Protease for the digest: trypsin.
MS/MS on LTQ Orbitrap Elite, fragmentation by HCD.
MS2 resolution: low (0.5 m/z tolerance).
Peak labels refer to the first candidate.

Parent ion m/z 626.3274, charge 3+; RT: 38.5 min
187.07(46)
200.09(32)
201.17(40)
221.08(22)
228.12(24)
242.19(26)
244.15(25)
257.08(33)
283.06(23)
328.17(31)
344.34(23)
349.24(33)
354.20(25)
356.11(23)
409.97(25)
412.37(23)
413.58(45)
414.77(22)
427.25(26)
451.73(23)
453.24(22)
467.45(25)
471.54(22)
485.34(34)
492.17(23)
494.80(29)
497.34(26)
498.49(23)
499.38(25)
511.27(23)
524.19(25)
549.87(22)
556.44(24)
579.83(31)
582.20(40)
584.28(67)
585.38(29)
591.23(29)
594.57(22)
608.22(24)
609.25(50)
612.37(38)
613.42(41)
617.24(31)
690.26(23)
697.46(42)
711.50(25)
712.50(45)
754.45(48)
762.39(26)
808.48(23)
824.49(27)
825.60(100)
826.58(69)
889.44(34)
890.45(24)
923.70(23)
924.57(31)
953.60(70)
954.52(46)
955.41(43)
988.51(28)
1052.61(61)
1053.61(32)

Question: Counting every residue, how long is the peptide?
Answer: Peptide length = 19 residues.

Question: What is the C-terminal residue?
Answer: K (lysine).

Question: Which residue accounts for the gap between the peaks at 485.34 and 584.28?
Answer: The interval measures 98.94 and matches valine (V), residue mass 99.07.

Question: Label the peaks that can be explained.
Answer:
y4	524.19
y6	754.45
y9	953.60
y11^2+	591.23
b2	201.17
b6	485.34
b7	584.28
b9^2+	413.58
b10	924.57
a7	556.44
y7-NH3 or b9-NH3	808.48
b9 or y7	825.60
y10 or b12	1052.61
b7 13C	585.38
y9 13C	954.52

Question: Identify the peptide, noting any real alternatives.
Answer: LSGGVAVIQVGAATETEM[Oxidation]K (firm)

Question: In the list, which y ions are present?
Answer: y4, y6, y9 and y11.

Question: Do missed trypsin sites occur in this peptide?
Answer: No missed cleavages.